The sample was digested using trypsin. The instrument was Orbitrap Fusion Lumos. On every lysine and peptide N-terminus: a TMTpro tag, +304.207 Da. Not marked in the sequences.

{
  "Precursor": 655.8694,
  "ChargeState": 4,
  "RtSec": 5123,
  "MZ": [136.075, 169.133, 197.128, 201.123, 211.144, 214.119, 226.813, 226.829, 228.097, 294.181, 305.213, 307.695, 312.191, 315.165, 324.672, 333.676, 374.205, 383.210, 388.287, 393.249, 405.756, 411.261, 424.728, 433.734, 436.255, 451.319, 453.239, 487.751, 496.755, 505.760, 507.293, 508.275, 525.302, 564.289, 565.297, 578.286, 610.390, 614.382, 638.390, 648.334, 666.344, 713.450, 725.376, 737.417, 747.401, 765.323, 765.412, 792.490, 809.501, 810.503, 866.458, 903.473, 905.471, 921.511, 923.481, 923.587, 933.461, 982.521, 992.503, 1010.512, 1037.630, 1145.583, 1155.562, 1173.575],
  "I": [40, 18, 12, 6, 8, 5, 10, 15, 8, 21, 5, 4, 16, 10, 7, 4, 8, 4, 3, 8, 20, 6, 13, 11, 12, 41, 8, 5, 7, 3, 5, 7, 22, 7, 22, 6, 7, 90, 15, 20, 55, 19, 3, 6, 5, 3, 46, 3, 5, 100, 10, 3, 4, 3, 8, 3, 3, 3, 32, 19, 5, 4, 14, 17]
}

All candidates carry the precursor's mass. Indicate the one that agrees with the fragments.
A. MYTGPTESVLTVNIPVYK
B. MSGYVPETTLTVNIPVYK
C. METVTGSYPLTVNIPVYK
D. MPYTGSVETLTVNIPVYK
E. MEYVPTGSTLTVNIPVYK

Choose C, METVTGSYPLTVNIPVYK. A count of matched b and y ions gives 9 for A, 9 for B, 16 for C, 9 for D and 10 for E.

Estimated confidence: 0.99
Peak annotations:
136.075	immonium Y
169.133	int. PV-28
197.128	int. PV
201.123	int. TV
211.144	int. PL
214.119	int. VN
294.181	int. PLT-18
305.213	whole tag
307.695	y2^2
312.191	int. PLT
315.165	int. TVN
374.205	int. YPL
405.756	y4^2
411.261	int. PLTV
436.255	b1
451.319	y1
525.302	int. PLTVN
565.297	b2
614.382	y2
638.390	int. PLTVNI
648.334	b3-18
666.344	b3
713.450	y3
737.417	a4
747.401	b4-18
765.412	b4
792.490	y4-18
810.503	y4
866.458	b5
905.471	b6-18
923.481	b6
923.587	y5
982.521	a7
992.503	b7-18
1010.512	b7
1037.630	y6
1145.583	a8
1155.562	b8-18
1173.575	b8